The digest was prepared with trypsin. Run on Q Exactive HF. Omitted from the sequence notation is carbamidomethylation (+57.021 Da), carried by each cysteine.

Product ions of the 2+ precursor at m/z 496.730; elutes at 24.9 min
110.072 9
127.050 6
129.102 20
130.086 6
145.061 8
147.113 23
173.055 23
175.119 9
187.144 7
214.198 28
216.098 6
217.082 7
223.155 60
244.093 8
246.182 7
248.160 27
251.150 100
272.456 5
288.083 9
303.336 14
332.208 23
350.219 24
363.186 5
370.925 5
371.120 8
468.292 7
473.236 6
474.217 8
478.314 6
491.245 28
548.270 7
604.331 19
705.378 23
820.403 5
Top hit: DGDTIQDTK, very strong
Modified residues: none
Matched intensity: 40%
Fragment ions: 129.10 [y1-18], 130.09 [y1-17], 145.06 [a2], 147.11 [y1], 173.06 [b2], 248.16 [y2], 288.08 [b3], 363.19 [y3], 371.12 [b4-18], 473.24 [y4-18], 474.22 [y4-17], 491.25 [y4], 604.33 [y5], 705.38 [y6], 820.40 [y7]